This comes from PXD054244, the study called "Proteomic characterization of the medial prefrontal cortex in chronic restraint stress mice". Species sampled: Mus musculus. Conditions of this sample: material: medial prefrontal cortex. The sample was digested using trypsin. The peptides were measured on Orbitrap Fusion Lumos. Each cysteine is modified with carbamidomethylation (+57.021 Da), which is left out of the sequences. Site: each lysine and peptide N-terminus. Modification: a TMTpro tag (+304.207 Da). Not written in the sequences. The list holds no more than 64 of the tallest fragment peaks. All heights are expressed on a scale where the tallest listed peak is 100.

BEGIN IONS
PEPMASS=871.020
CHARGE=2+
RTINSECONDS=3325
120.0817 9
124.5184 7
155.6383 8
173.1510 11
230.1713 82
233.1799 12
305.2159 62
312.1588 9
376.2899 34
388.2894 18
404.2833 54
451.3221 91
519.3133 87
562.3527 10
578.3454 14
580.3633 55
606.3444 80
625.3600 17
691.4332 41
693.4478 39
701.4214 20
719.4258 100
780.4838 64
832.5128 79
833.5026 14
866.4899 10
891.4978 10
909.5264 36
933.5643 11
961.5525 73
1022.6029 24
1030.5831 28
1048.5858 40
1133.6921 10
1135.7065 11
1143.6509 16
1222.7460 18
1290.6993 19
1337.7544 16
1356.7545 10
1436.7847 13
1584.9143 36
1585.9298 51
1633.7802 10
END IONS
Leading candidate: VDSLLESLEK
Certainty: very strong, 99%
Theoretical neutral mass: 1740.0166 Da | Intensity explained: 76% | Cleavages seen: 9 of 9 | Source protein: Heterogeneous nuclear ribonucleoproteins C1/C2 (Hnrnpc, Q9Z204) | Protein positions: 208-217 | Organism: Mus musculus | Observed mass: 1740.025 Da | Order taken from the database: none
Fragment assignments:
- whole tag, 305.2159
- a1, 376.2899
- b1, 404.2833
- y1, 451.3221
- b2, 519.3133
- y2-H2O, 562.3527
- a3, 578.3454
- y2, 580.3633
- b3, 606.3444
- a4, 691.4332
- y3, 693.4478
- b4-H2O, 701.4214
- b4, 719.4258
- y4, 780.4838
- b5, 832.5128
- y5, 909.5264
- a6, 933.5643
- b6, 961.5525
- y6, 1022.6029
- b7-H2O, 1030.5831
- b7, 1048.5858
- y7, 1135.7065
- b8-H2O, 1143.6509
- b9, 1290.6993
- y9, 1337.7544